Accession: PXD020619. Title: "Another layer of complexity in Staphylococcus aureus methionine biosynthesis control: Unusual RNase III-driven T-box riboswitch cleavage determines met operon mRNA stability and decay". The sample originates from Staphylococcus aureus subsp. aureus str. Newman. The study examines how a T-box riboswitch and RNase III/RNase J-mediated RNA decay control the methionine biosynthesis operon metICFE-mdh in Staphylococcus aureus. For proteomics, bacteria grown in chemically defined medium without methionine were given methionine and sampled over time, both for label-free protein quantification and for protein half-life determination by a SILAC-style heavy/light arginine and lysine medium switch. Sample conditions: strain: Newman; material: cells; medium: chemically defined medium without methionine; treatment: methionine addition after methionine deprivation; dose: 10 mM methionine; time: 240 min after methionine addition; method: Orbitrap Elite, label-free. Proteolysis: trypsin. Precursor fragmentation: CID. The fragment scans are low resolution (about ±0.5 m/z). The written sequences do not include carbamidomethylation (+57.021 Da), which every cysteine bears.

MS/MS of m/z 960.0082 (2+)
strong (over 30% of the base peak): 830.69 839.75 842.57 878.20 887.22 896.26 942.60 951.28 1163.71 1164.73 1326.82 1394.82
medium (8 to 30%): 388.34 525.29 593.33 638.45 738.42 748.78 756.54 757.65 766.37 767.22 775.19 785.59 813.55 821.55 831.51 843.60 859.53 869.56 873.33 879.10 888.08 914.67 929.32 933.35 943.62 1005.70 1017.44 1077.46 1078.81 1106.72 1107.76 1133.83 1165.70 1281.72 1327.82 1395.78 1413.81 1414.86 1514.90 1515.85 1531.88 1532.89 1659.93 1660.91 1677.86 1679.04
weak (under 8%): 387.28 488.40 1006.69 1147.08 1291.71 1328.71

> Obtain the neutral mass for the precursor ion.
The m/z less the proton mass (1.00728), all multiplied by 2, is 1918.002 Da.

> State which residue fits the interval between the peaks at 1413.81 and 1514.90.
Gap: 101.09 | Match: threonine (T) | Residue mass: 101.05

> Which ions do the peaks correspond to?
525.29 = y4, 638.45 = y5 +L, 785.59 = y6 +F, 842.57 = y7 +G, 1005.70 = y8 +Y, 1106.72 = y9 +T, 1163.71 = y10 +G, 1326.82 = y11 +Y, 1413.81 = y12 +S, 1514.90 = y13 +T, 1677.86 = y14 +Y, 839.75 = y14^2, 896.26 = y15^2 +L, 593.33 = b5, 756.54 = b6 +Y, 813.55 = b7 +G, 914.67 = b8 +T, 1281.72 = b11 +YGF, 1394.82 = b12 +L, 1531.88 = b13 +H, 1659.93 = b14 +Q, 387.28 = b3-H2O, 488.40 = b4-H2O, 738.42 = b6-H2O, 388.34 = y3 or b3-NH3, 830.69 = b14^2 or y14-H2O^2, 887.22 = b15^2 or y15-H2O^2, 951.28 = precursor-H2O^2, 843.60 = y7 isotope, 1006.69 = y8 isotope, 1107.76 = y9 isotope, 1164.73 = y10 isotope, 1327.82 = y11 isotope, 1414.86 = y12 isotope, 1515.85 = y13 isotope, 1532.89 = b13 isotope, 1679.04 = y14 isotope

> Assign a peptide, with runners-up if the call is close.
* KLYTSYGTYGFLHQIK 99%